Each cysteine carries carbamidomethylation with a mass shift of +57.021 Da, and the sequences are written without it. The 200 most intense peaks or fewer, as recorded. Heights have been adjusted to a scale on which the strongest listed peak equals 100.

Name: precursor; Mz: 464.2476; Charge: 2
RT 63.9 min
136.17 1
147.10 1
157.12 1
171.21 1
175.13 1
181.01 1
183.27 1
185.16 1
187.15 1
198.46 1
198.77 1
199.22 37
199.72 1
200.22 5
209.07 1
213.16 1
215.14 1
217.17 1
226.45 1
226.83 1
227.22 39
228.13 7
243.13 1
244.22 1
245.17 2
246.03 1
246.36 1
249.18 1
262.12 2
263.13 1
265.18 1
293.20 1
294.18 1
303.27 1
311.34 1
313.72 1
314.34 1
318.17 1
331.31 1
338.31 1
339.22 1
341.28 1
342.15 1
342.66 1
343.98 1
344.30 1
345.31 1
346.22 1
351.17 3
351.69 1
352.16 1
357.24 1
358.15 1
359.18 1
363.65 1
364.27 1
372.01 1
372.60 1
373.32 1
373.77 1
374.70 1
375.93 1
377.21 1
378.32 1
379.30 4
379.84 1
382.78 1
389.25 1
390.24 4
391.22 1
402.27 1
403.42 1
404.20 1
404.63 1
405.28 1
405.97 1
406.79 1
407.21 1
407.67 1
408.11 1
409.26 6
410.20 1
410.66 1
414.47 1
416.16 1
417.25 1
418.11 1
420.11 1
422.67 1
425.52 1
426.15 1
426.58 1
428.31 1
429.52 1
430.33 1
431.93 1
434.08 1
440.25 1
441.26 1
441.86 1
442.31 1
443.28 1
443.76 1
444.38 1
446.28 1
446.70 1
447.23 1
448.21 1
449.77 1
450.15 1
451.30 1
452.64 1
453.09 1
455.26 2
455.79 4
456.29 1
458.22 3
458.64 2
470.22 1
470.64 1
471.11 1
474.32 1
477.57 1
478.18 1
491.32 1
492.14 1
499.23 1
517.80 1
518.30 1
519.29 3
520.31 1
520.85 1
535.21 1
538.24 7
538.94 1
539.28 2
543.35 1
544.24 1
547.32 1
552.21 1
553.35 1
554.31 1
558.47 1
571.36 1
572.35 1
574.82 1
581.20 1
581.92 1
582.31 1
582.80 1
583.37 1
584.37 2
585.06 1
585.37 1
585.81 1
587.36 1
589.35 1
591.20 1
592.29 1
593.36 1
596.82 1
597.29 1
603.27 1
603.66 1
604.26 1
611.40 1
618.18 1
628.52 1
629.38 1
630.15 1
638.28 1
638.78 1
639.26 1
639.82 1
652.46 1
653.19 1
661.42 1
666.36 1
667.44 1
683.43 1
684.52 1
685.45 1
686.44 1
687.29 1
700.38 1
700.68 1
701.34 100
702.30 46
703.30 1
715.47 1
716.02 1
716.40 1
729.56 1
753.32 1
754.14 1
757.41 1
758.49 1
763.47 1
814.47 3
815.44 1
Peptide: IIYEFSR, probability 0.99
Modified residues: none; Monoisotopic mass: 926.4862 Da; Bond coverage: 4 of 6; Measured neutral mass: 926.481 Da; Residues whose order the peaks leave open: F5-R7
Explained peaks:
a2 199.22
b2 227.22
y5^2 351.17
b3 390.24
b3 13C 391.22
y3 409.26
y3 13C 410.20
prec-18^2 455.26
b4 519.29
b4 13C 520.31
y4 538.24
y5 701.34
y5 13C 702.30
y6 814.47
y6 13C 815.44

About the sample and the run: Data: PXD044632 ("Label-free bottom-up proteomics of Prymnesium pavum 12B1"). Origin (species): Prymnesium parvum. The proteins had been digested by trypsin. Spectra from Orbitrap Fusion, fragmentation method CID. Low-resolution MS/MS; allow 0.5 m/z on fragment masses.